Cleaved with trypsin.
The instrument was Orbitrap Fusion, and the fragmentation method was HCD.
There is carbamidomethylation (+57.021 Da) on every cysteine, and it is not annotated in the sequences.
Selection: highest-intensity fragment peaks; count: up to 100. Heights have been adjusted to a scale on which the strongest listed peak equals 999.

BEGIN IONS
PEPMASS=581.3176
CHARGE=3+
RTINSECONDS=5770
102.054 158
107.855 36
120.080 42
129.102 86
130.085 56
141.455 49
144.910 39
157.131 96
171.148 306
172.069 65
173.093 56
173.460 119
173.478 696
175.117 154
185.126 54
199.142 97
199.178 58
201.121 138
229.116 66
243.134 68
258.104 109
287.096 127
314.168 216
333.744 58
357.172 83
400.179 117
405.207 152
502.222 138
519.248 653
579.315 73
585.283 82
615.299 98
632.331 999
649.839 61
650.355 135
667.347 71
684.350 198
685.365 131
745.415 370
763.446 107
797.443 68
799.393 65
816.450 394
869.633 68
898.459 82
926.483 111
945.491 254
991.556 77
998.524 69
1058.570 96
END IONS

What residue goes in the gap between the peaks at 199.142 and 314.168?
The residue matching the gap of 115.026 is aspartate (D), residue mass 115.027.

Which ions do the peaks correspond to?
175.12: y1, 405.21: y3, 519.25: y4, 632.33: y5, 745.42: y6, 816.45: y7, 945.49: y8, 1058.57: y9, 199.14: b2, 314.17: b3, 684.35: b6, 926.48: b8, 502.22: y4-NH3, 615.30: y5-NH3, 171.15: a2, 157.13: internal AI-CO, 185.13: internal AI, 201.12: internal DL-CO, 229.12: internal DL, 243.13: internal EL, 258.10: internal QE, 357.17: internal DLQ, 102.05: immonium E

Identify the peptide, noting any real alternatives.
VVDLQELEAIINTER (very high, 99%)

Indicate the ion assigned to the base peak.
Ion: y5. m/z: 632.331. Corresponds to the last 5 residues (INTER), charge 1+.

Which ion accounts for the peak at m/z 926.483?
The ion at m/z 926.483 is b8, corresponding to the first 8 residues (VVDLQELE), charge 1+.